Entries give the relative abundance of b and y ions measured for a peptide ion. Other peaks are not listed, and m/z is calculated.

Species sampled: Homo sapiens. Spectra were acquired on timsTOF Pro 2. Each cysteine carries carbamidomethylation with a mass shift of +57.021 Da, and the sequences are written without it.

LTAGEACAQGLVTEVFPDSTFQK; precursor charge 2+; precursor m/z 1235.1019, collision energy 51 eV
275.171, 969 [y2]
422.240, 477 [y3]
472.240, 395 [b5]
523.287, 589 [y4]
543.277, 723 [b6]
610.320, 492 [y5]
703.308, 619 [b7]
774.345, 268 [b8]
822.399, 910 [y7]
902.404, 373 [b9]
959.425, 835 [b10]
969.468, 507 [y8]
1068.536, 619 [y9]
1072.509, 432 [b11]
1171.578, 604 [b12]
1197.579, 343 [y10]
1298.626, 999 [y11]
1397.695, 216 [y12]
1500.736, 239 [b15]
1510.779, 574 [y13]

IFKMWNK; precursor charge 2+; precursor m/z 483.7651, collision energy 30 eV
261.156, 183 [y2]
389.255, 71 [b3]
706.370, 513 [y5]
706.375, 999 [b5]
853.439, 289 [y6]

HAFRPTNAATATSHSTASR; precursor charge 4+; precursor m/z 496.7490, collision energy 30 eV
256.640, 55 [b4++]
329.667, 231 [y6++]
355.690, 926 [b6++]
434.236, 621 [y4]
448.230, 999 [b8++]
459.225, 810 [y9++]
483.749, 786 [b9++]
521.268, 603 [y5]
534.273, 743 [b10++]
545.268, 652 [y11++]
580.786, 627 [y12++]
658.327, 445 [y6]
663.831, 366 [b13++]
736.858, 786 [y15++]
745.359, 384 [y7]
824.416, 378 [b7]
846.406, 548 [y8]
895.453, 262 [b8]
917.444, 493 [y9]
966.490, 250 [b9]
1018.491, 360 [y10]
1089.528, 414 [y11]

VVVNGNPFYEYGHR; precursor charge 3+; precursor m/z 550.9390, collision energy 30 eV
298.213, 479 [b3]
369.199, 321 [y3]
486.222, 318 [y7++]
532.263, 255 [y4]
534.749, 238 [y8++]
583.320, 405 [b6]
591.770, 538 [y9++]
620.281, 398 [y10++]
661.305, 293 [y5]
677.302, 238 [y11++]
680.373, 224 [b7]
726.836, 112 [y12++]
824.369, 580 [y6]
827.441, 168 [b8]
971.437, 175 [y7]
990.504, 248 [b9]
1068.490, 999 [y8]
1182.533, 101 [y9]
1239.554, 185 [y10]
1353.597, 248 [y11]

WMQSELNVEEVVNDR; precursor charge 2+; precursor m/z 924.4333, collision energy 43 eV
290.146, 452 [y2]
318.127, 460 [b2]
404.189, 659 [y3]
446.186, 440 [b3]
503.257, 270 [y4]
533.218, 386 [b4]
602.326, 286 [y5]
662.260, 838 [b5]
731.368, 896 [y6]
775.344, 485 [b6]
860.411, 999 [y7]
889.387, 191 [b7]
959.479, 357 [y8]
988.456, 290 [b8]
1073.522, 257 [y9]
1117.498, 456 [b9]
1186.606, 245 [y10]
1246.541, 37 [b10]
1315.649, 286 [y11]
1345.609, 87 [b11]
1402.681, 207 [y12]
1444.678, 182 [b12]
1530.739, 282 [y13]

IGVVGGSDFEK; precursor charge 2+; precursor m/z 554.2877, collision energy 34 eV
270.181, 250 [b3]
423.224, 204 [y3]
625.283, 224 [y5]
682.304, 213 [y6]
685.352, 301 [b8]
739.326, 999 [y7]
838.394, 914 [y8]
937.463, 165 [y9]
994.484, 318 [y10]

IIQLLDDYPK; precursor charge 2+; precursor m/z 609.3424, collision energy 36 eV
227.175, 49 [b2]
244.166, 244 [y2]
355.234, 491 [b3]
407.229, 384 [y3]
468.318, 119 [b4]
522.256, 445 [y4]
581.402, 52 [b5]
637.283, 816 [y5]
696.429, 40 [b6]
750.367, 999 [y6]
811.456, 21 [b7]
863.451, 985 [y7]
974.519, 27 [b8]
991.509, 782 [y8]
1071.572, 26 [b9]
1104.594, 168 [y9]

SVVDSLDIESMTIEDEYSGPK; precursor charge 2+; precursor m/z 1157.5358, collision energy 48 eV
301.187, 559 [y3]
388.219, 416 [y4]
401.203, 304 [b4]
488.235, 512 [b5]
551.282, 551 [y5]
601.319, 551 [b6]
680.325, 999 [y6]
716.346, 567 [b7]
795.352, 368 [y7]
829.430, 488 [b8]
924.395, 488 [y8]
958.473, 368 [b9]
1037.479, 536 [y9]
1045.505, 280 [b10]
1138.526, 312 [y10]
1176.545, 448 [b11]
1269.567, 272 [y11]
1277.593, 400 [b12]
1356.599, 616 [y12]
1485.641, 416 [y13]

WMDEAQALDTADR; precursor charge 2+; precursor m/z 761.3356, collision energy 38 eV
318.127, 769 [b2]
361.183, 327 [y3]
433.154, 323 [b3]
462.231, 645 [y4]
562.197, 261 [b4]
577.258, 447 [y5]
633.234, 570 [b5]
690.342, 787 [y6]
761.292, 416 [b6]
761.379, 928 [y7]
832.329, 270 [b7]
889.437, 990 [y8]
945.413, 146 [b8]
960.474, 300 [y9]
1089.517, 349 [y10]
1204.544, 999 [y11]
1335.584, 203 [y12]